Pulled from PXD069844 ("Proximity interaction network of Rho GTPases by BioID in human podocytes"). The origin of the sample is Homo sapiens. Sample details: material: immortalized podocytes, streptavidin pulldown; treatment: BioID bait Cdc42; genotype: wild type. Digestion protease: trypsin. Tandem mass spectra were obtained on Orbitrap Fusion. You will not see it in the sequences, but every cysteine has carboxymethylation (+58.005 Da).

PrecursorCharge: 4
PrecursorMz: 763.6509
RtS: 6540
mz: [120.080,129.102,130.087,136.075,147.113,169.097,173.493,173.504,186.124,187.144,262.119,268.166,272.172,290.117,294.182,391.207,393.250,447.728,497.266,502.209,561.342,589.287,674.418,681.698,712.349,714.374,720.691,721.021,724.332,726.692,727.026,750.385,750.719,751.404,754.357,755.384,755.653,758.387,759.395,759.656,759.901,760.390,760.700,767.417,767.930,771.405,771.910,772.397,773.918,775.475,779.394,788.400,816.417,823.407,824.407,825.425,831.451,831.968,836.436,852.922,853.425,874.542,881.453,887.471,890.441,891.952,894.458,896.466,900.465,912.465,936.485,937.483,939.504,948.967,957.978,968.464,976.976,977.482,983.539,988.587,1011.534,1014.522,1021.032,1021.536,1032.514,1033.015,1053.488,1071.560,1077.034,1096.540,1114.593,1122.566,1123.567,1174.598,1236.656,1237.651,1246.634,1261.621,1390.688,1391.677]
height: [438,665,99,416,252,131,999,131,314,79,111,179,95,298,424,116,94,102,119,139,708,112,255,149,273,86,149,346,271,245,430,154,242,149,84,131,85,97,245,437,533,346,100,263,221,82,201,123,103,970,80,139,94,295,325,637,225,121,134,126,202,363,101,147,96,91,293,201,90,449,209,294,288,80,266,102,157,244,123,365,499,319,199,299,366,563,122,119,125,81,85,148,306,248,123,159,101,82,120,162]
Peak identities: 120.080: imm F, 129.102: y1-H2O, 130.087: y1-NH3, 136.075: imm Y, 147.113: y1, 169.097: int(PA), 186.124: int(KG), 268.166: int(PAV), 294.182: y2, 393.250: y3, 447.728: b8-H2O²⁺, 497.266: b9-H2O²⁺, 502.209: b4, 561.342: y5, 674.418: y6, 712.349: b6, 726.692: b20³⁺, 727.026: b20³⁺+i, 759.395: parent-NH3⁴⁺, 767.417: y15²⁺, 775.475: y7, 779.394: b14-H2O²⁺, 788.400: b14²⁺, 825.425: b7, 852.922: b15²⁺, 853.425: b15²⁺+i, 874.542: y8, 887.471: y17-NH3²⁺, 894.458: b8-H2O, 912.465: b8, 939.504: y18²⁺, 968.464: b18²⁺, 983.539: a9, 988.587: y9, 1011.534: b9, 1021.032: y19²⁺, 1021.536: y19²⁺+i, 1032.514: b19²⁺, 1033.015: b19²⁺+i, 1174.598: b10, 1261.621: b11, 1390.688: b12
Top hit: [+42.0106]-ACARPLISVYSEKGESSGKNVTLPAVFK
How sure: 0.99
Modifications: acetylation on the N-terminus; Molecular formula: C135H219N35O43S; Mass error: -0.1 ppm; Intensity explained: 53%; Bond coverage: 20 of 27; From protein: Large ribosomal subunit protein uL4 (RPL4, P36578); Order not shown by the fragments: A1-R4, P5-L6, S16-G18, P24-A25